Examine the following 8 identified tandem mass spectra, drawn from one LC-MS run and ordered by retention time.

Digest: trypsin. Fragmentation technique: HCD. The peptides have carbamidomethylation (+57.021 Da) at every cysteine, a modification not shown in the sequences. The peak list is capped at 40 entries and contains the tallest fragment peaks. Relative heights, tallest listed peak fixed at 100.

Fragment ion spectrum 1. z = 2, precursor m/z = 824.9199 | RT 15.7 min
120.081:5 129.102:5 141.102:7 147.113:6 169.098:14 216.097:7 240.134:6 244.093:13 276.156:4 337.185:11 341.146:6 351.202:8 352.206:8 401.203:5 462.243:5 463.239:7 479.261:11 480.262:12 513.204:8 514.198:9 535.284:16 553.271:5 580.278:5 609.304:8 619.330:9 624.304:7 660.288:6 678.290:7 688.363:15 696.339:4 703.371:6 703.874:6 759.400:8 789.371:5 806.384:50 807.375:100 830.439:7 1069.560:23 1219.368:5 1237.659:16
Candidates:
#1 NEPAPAPAAAAPASSGAAK	high, 90%
Intensity explained: 38% | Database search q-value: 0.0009
Peak annotations: y1-H2O = 129.102, y1 = 147.113, a2 = 216.097, internal APA = 240.134, b2 = 244.093, internal PAPA = 337.185, b3 = 341.146, internal PAPAAA = 479.261, y13²⁺ = 535.284, b6 = 580.278, y15²⁺ = 619.330, y8 = 688.363, y17²⁺ = 703.371, y17²⁺ isotope = 703.874, y9 = 759.400, y10 = 830.439, y13 = 1069.560, y15 = 1237.659

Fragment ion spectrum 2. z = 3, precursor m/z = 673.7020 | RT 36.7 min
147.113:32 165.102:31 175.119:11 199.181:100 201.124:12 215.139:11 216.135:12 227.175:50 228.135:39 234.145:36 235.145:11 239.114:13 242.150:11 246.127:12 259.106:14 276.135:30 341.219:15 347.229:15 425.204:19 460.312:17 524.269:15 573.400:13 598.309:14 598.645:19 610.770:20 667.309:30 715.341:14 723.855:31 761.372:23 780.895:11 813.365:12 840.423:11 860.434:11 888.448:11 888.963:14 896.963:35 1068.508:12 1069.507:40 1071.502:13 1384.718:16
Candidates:
#1 LILGTHTSDEQNHLLISK	very high, 99%
Intensity explained: 50% | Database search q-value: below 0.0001
Peak annotations: y1 = 147.113, a2 = 199.181, internal IS = 201.124, y2-H2O = 216.135, b2 = 227.175, y2 = 234.145, internal TH = 239.114, y3 = 347.229, y4 = 460.312, y5 = 573.400, b11²⁺ = 598.309, b13-NH3²⁺ = 715.341, b13²⁺ = 723.855, y15²⁺ = 840.423, y16-NH3²⁺ = 888.448, y16²⁺ = 896.963, y12 = 1384.718

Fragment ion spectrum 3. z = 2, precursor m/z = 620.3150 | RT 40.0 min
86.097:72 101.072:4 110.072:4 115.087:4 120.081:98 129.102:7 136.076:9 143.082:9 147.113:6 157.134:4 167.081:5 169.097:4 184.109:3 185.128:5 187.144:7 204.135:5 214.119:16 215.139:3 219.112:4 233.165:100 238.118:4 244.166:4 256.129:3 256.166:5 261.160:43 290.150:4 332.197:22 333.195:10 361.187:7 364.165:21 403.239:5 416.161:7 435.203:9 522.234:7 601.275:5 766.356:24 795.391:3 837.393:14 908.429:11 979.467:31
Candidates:
#1 FIAAAFPSACGK	very high, 99%
Intensity explained: 91% | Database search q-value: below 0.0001
Peak annotations: imm(L/I) = 86.097, internal AA-CO = 115.087, imm(F) = 120.081, y1-H2O = 129.102, internal AA = 143.082, y1 = 147.113, internal IA-CO = 157.134, internal IA = 185.128, y2 = 204.135, internal AAA = 214.119, internal AF = 219.112, a2 = 233.165, internal PSA-H2O = 238.118, internal PSA = 256.129, internal IAA = 256.166, b2 = 261.160, internal AAF = 290.150, b3 = 332.197, internal AAAF = 361.187, y3 = 364.165, b4 = 403.239, internal PSAC = 416.161, y4 = 435.203, y5 = 522.234, y6-H2O = 601.275, y7 = 766.356, y8 = 837.393, y9 = 908.429, y10 = 979.467

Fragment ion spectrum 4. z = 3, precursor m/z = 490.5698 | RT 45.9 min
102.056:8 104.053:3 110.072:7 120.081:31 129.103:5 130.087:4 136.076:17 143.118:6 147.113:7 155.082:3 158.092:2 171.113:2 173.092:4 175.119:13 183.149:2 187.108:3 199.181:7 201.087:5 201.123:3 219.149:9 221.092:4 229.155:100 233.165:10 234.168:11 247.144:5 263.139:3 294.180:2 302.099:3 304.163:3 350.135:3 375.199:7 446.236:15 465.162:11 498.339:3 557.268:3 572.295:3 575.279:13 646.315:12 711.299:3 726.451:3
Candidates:
#1 FVYGEDIAEAAER	very high, 99%
Intensity explained: 44% | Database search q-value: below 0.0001
Peak annotations: imm(E) = 102.056, imm(F) = 120.081, imm(Y) = 136.076, y1-NH3 = 158.092, y1 = 175.119, a2 = 219.149, b2 = 247.144, internal GED = 302.099, y2 = 304.163, internal YGE = 350.135, y3 = 375.199, y4 = 446.236, internal YGED = 465.162, y5-H2O = 557.268, y5 = 575.279, y6 = 646.315, b6 = 711.299

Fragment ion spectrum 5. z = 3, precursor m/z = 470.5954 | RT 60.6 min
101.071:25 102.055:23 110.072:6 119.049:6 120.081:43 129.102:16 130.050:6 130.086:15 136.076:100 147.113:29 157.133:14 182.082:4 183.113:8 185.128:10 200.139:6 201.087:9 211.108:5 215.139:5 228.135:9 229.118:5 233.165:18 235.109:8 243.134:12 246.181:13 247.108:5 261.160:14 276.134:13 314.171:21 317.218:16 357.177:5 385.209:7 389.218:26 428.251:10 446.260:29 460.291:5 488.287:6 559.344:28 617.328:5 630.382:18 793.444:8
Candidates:
#1 LFQVEYAIEAVK	very high, 99%
Intensity explained: 94% | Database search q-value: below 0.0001
Peak annotations: imm(Q) = 101.071, imm(E) = 102.055, imm(F) = 120.081, y1-H2O = 129.102, y1-NH3 = 130.086, imm(Y) = 136.076, y1 = 147.113, internal AI-CO = 157.133, internal AI = 185.128, internal QV-CO = 200.139, internal EA = 201.087, internal VE-H2O = 211.108, internal IE-CO = 215.139, internal QV = 228.135, internal VE = 229.118, a2 = 233.165, internal YA = 235.109, internal IE = 243.134, y2 = 246.181, b2 = 261.160, internal FQ = 276.134, internal AIE = 314.171, y3 = 317.218, internal QVE = 357.177, internal AIEA = 385.209, b3 = 389.218, y4-H2O = 428.251, y4 = 446.260, a4 = 460.291, b4 = 488.287, y5 = 559.344, b5 = 617.328, y6 = 630.382, y7 = 793.444

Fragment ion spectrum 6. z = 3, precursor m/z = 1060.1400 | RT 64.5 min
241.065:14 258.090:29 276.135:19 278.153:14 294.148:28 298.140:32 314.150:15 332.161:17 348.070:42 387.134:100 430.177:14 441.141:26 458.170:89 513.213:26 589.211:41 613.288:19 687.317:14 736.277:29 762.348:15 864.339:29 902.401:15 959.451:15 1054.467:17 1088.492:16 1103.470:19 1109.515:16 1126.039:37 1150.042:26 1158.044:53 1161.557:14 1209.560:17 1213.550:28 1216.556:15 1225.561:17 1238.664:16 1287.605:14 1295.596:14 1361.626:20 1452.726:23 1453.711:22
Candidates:
#1 CPEAMFQPSFLGMESAGIHETSYNSIM(ox)K	high, 90%
Intensity explained: 67% | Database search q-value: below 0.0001
Peak annotations: b2 = 258.090, y2-H2O = 276.135, y2 = 294.148, internal PEA = 298.140, internal PSF-H2O = 314.150, internal PSF = 332.161, b3 = 387.134, a4 = 430.177, b4 = 458.170, b5 = 589.211, y10²⁺ = 613.288, b6 = 736.277, b7 = 864.339, y8 = 959.451, parent-NH3³⁺ = 1054.467, y9 = 1088.492, y20²⁺ = 1109.515, y21-CH4SO²⁺ = 1126.039, y21²⁺ = 1158.044, y10-CH4SO = 1161.557, y22-NH3²⁺ = 1213.550, y10 = 1225.561, y23²⁺ = 1295.596

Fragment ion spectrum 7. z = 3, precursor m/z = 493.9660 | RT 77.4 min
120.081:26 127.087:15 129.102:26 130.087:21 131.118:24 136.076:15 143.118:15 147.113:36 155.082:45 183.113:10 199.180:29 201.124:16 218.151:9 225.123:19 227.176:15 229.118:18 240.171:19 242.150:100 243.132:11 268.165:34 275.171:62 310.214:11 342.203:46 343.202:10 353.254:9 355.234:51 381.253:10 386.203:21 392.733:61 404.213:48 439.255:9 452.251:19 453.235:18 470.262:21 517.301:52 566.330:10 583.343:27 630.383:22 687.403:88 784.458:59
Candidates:
#1 IQLLDLPGIIEGAK	very high, 99%
Intensity explained: 83% | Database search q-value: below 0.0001
Peak annotations: internal PG-CO = 127.087, y1-H2O = 129.102, y1-NH3 = 130.087, y1 = 147.113, internal PG = 155.082, internal LL-CO = 199.180, y2-NH3 = 201.124, y2 = 218.151, b2-NH3 = 225.123, internal LL = 227.176, internal LD = 229.118, b2 = 242.150, internal IE = 243.132, internal LPG = 268.165, y3 = 275.171, internal LLD = 342.203, b3 = 355.234, y4-H2O = 386.203, y8²⁺ = 392.733, y4 = 404.213, internal LDLP = 439.255, internal QLLD = 470.262, y5 = 517.301, b5 = 583.343, y6 = 630.383, y7 = 687.403, y8 = 784.458

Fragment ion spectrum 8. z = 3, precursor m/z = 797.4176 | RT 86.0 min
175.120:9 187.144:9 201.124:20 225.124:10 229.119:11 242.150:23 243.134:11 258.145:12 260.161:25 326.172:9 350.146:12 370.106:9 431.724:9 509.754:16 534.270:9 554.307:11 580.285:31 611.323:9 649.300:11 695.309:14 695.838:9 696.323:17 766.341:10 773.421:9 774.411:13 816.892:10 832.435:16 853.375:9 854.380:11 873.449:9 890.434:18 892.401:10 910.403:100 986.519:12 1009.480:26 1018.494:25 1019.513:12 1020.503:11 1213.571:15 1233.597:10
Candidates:
#1 ADPHDIAGLQISGDIELSGIQIQ	high, 90%
Intensity explained: 30% | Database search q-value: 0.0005
Peak annotations: y2-H2O = 242.150, y2-NH3 = 243.134, internal ISG = 258.145, y2 = 260.161, internal DPH = 350.146, b10²⁺ = 509.754, internal PHDIA = 534.270, b6 = 649.300, b14²⁺ = 695.838, b16²⁺ = 816.892, b17²⁺ = 873.449, b9 = 890.434, b10 = 1018.494